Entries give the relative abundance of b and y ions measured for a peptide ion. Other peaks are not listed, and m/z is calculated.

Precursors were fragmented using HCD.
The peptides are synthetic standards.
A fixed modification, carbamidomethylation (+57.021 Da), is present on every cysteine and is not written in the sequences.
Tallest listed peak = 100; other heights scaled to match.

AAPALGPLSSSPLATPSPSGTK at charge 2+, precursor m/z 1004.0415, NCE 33
- {673.3515, 100} (y7)
- {1055.5731, 54} (y11)
- {489.2667, 48} (y5)
- {774.3992, 44} (y8)
- {311.1714, 37} (b4)
- {240.1343, 30} (b3)
- {1583.8275, 29} (y17)
- {1316.6692, 24} (y14)
- {1229.6372, 22} (y13)
- {1526.8060, 21} (y16)
- {845.4363, 21} (y9)
- {1142.6052, 19} (y12)
- {481.2769, 16} (b6)
- {933.0044, 14} (y20++)
- {424.2554, 13} (b5)
- {792.4174, 8} (y17++)
- {763.9067, 8} (y16++)
- {576.2988, 7} (y6)
- {305.1819, 6} (y3)
- {958.5204, 5} (y10)
- {1696.9116, 4} (y18)
- {691.4138, 4} (b8)
- {147.1128, 3} (y1)
- {952.5098, 3} (b11)
- {1429.7533, 3} (y15)
- {778.4457, 3} (b9)
- {392.2140, 2} (y4)
- {848.9594, 2} (y18++)
- {143.0815, 2} (b2)
- {528.2902, 2} (y11++)
- {248.1605, 1} (y2)

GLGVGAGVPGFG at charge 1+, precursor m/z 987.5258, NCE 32
- {377.1819, 100} (y4)
- {512.2827, 19} (b7)
- {611.3511, 13} (b8)
- {223.1077, 12} (y2)
- {327.2027, 9} (b4)
- {228.1343, 9} (b3)
- {384.2242, 7} (b5)
- {476.2504, 7} (y5)
- {280.1292, 6} (y3)
- {171.1128, 2} (b2)
- {912.4938, 1} (b11)
- {661.3304, 1} (y8)
- {708.4039, 1} (b9)
- {765.4254, 1} (b10)
- {604.3090, 1} (y7)

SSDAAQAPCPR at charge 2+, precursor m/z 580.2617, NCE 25
- {529.2551, 100} (y4)
- {728.3508, 63} (y6)
- {600.2922, 61} (y5)
- {799.3879, 33} (y7)
- {432.1725, 24} (b5)
- {631.2682, 22} (b7)
- {361.1354, 20} (b4)
- {290.0983, 19} (b3)
- {560.2311, 12} (b6)
- {175.0713, 12} (b2)
- {870.4250, 12} (y8)
- {175.1190, 7} (y1)
- {272.1717, 6} (y2)
- {493.2296, 5} (y9++)
- {985.4520, 5} (y9)

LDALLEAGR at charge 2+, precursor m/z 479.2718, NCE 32
- {545.3042, 100} (y5)
- {229.1183, 74} (b2)
- {300.1554, 65} (b3)
- {729.4254, 59} (y7)
- {432.2201, 51} (y4)
- {844.4523, 36} (y8)
- {658.3882, 35} (y6)
- {303.1775, 30} (y3)
- {413.2395, 7} (b4)
- {175.1190, 7} (y1)
- {232.1404, 5} (y2)
- {273.1557, 2} (y5++)
- {329.6978, 1} (y6++)
- {526.3235, 1} (b5)

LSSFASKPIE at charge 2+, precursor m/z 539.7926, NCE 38
- {358.1973, 100} (y3)
- {644.3614, 43} (y6)
- {201.1234, 29} (b2)
- {573.3243, 22} (y5)
- {148.0604, 21} (y1)
- {486.2922, 20} (y4)
- {261.1445, 9} (y2)
- {791.4298, 8} (y7)
- {878.4618, 7} (y8)
- {965.4938, 7} (y9)
- {818.4407, 3} (b8)
- {396.2185, 1} (y7++)
- {721.3879, 1} (b7)
- {506.2609, 1} (b5)
- {593.2930, 1} (b6)

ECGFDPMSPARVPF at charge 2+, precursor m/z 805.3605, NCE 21
- {263.1390, 100} (y2)
- {1001.5237, 63} (y9)
- {1347.5820, 48} (b12)
- {686.3984, 46} (y6)
- {609.1973, 26} (b5)
- {674.2947, 25} (b12++)
- {773.4304, 22} (y7)
- {1116.5507, 19} (y10)
- {924.3226, 16} (b8)
- {290.0805, 11} (b2)
- {1320.6405, 11} (y12)
- {837.2906, 9} (b7)
- {501.2655, 8} (y9++)
- {722.8210, 8} (b13++)
- {362.2074, 7} (y3)
- {494.1704, 7} (b4)
- {518.3085, 5} (y4)
- {347.1020, 4} (b3)
- {1248.5135, 4} (b11)
- {1263.6190, 3} (y11)
- {624.7604, 3} (b11++)
- {904.4709, 3} (y8)
- {740.8392, 2} (y13++)
- {558.7789, 2} (y10++)
- {589.3456, 2} (y5)
- {1092.4125, 1} (b10)
- {632.3132, 1} (y11++)
- {706.2501, 1} (b6)

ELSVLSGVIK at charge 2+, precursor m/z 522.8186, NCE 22
- {616.4028, 100} (y6)
- {503.3188, 58} (y5)
- {802.5033, 57} (y8)
- {243.1339, 32} (b2)
- {715.4713, 20} (y7)
- {147.1128, 17} (y1)
- {416.2867, 15} (y4)
- {401.7553, 12} (y8++)
- {260.1969, 9} (y2)
- {330.1660, 7} (b3)
- {429.2344, 4} (b4)